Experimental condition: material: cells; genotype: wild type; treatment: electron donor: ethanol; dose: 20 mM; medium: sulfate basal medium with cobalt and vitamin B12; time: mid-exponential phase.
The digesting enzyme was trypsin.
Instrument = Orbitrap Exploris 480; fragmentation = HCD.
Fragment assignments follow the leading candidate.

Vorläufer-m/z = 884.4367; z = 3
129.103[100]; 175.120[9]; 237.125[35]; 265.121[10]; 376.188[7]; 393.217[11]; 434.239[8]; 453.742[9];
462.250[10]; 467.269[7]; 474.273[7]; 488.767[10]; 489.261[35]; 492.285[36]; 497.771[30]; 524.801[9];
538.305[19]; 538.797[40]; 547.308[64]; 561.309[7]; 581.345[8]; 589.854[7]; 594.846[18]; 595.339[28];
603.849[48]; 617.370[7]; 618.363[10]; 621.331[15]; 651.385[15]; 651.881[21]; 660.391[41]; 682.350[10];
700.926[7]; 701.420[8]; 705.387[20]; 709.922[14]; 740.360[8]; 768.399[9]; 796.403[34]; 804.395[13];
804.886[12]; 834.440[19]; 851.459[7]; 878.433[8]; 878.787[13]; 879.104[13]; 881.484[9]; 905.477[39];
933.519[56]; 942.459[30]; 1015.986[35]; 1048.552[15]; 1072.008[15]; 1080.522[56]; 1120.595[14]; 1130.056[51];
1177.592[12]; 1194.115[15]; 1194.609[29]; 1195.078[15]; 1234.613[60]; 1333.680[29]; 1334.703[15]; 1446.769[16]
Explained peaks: 175.120 [y1 +R], 434.239 [y4 +SAT], 618.363 [y6 +AL], 705.387 [y7 +S], 834.440 [y8 +E], 905.477 [y9 +A], 1120.595 [y11 +SK], 682.350 [y13++ +NE], 804.395 [y15++ +ED], 942.459 [y17++ +IY], 1015.986 [y18++ +F], 1080.522 [y19++ +E], 1130.056 [y20++ +V], 1194.115 [y21++ +K], 796.403 [y21+++], 265.121 [b2 +TY], 393.217 [b3 +K], 492.285 [b4 +V], 621.331 [b5 +E], 768.399 [b6 +F], 881.484 [b7 +I], 1072.008 [y19-NH3++], 376.188 [b3-NH3], 474.273 [b4-H2O], 237.125 [a2], 878.433 [precursor-H2O+++], 1194.609 [y21++ 13C]
Likeliest peptide: TYKVEFIYEDNESKAESALSATR, 99%
Mods: none
Elemental formula: C116H179N29O42
Calculated monoisotopic mass: 2650.2762 Da
Precursor error: +4.5 ppm
Share of listed intensity explained: 40%
Bond coverage: 15 of 22
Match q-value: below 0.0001
Neutral mass: 2650.288 Da